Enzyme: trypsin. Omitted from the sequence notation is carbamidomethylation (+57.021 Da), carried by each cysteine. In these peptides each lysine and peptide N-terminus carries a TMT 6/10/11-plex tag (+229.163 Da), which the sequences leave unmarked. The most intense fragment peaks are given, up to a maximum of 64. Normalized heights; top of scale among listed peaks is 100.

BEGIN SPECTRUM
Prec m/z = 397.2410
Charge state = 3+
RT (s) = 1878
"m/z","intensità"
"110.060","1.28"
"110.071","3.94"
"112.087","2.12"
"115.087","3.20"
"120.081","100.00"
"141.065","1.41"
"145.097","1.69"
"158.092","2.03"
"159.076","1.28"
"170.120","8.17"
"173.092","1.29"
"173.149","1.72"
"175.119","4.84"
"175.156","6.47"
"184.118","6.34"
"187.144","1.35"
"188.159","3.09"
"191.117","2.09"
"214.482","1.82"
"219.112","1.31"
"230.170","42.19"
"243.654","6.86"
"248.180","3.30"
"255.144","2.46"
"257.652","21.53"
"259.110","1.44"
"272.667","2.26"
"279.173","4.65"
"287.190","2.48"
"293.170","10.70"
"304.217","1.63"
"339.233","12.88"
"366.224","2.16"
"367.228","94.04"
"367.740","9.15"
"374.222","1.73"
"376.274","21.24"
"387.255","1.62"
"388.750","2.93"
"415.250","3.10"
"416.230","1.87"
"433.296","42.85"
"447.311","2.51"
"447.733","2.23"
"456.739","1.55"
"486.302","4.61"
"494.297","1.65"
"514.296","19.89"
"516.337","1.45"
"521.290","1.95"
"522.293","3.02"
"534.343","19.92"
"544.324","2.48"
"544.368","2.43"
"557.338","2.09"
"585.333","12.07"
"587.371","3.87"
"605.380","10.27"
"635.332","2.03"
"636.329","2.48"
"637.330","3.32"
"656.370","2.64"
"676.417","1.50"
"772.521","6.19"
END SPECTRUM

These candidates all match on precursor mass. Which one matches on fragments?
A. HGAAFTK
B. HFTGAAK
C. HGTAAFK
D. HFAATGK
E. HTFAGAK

Answer: D

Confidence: 99%
Fragment assignments:
mz,ion
376.274,y(1)
433.296,y(2)
534.343,y(3)
605.380,y(4)
676.417,y(5)
367.228,b(1)
184.118,b(1)^2
514.296,b(2)
257.652,b(2)^2
585.333,b(3)
293.170,b(3)^2
656.370,b(4)
516.337,y(3)-H2O
587.371,y(4)-H2O
339.233,a(1)
486.302,a(2)
557.338,a(3)
141.065,TG-H2O internal
145.097,AT-CO internal
159.076,TG internal
173.092,AT internal
191.117,FA-CO internal
219.112,FA internal
110.071,immonium H
120.081,immonium F
230.170,cleaved tag